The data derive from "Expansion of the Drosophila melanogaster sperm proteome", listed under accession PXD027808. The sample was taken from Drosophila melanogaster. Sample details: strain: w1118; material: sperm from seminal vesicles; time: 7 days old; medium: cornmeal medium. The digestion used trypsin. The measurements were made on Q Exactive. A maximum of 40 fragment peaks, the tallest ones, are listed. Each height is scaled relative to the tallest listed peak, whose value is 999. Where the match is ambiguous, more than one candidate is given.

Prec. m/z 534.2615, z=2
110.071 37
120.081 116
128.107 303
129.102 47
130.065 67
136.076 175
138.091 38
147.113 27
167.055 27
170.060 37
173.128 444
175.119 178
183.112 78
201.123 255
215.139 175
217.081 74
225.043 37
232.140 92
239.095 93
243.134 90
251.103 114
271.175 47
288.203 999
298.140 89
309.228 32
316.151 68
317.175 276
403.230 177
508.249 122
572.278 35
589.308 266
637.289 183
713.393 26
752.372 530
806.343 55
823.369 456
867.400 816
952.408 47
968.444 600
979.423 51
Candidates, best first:
#1 VTDYWDLR	secure, 99%
Elemental formula: C49H70N12O15; Theoretical neutral mass: 1066.5084 Da; Explained intensity: 65%; Backbone bonds with an ion: 7 of 7; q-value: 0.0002; Protein match: Dynein heavy chain at 16F (Dhc16F, Q9VWZ3); Position in protein: 3676-3683
Ions assigned: {"y2": 288.203, "y6": 867.400, "y7": 968.444, "y5": 752.372, "a2": 173.128, "y4": 589.308, "b2": 201.123, "y1": 175.119, "y3": 403.230, "immonium Y": 136.076, "b3-H2O": 298.140, "b2-H2O": 183.112, "int. TD": 217.081, "b3": 316.151, "y2-NH3": 271.175, "y4-NH3": 572.278}